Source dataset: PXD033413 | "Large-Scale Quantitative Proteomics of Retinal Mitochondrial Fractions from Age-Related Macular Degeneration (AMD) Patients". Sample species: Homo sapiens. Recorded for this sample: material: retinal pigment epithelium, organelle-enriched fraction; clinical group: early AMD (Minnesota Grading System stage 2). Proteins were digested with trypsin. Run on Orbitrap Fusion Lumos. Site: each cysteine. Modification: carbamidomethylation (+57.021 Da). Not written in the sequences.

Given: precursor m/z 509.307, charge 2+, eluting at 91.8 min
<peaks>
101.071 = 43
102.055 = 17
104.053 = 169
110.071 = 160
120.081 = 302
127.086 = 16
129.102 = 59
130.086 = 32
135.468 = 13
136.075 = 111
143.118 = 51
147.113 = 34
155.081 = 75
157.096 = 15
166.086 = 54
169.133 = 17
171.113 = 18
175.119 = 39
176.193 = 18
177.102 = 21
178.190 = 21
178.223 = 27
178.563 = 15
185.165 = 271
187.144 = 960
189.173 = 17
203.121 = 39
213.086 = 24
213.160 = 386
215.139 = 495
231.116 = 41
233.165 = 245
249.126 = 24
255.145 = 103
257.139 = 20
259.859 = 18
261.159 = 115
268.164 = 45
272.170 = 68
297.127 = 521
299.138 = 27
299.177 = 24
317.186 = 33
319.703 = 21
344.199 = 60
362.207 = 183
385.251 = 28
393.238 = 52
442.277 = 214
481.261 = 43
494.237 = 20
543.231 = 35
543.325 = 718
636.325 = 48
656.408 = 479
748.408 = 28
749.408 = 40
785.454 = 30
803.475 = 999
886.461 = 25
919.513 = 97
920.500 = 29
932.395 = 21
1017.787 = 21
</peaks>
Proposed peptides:
  TLFITGLPR, 0.99
Modifications: none
Calculated mass: 1016.6019 Da
Matched intensity: 65%
Backbone bonds with an ion: 7 of 8
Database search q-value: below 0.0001
Protein: Mechanosensitive cation channel TMEM63A (TMEM63A, O94886)
Protein positions: 229-237
Neutral mass: 1016.599 Da
Fragment matches:
* 803.475 = y7
* 187.144 = a2
* 543.325 = y5
* 215.139 = b2
* 656.408 = y6
* 120.081 = Imm-F
* 233.165 = internal LF-CO
* 442.277 = y4
* 362.207 = b3
* 261.159 = internal LF
* 255.145 = y2-NH3
* 272.170 = y2
* 344.199 = b3-H2O
* 393.238 = y7-H2O²⁺
* 143.118 = internal GL-CO
* 268.164 = internal GLP
* 175.119 = y1
* 385.251 = y3
* 319.703 = y6-H2O²⁺
* 171.113 = internal GL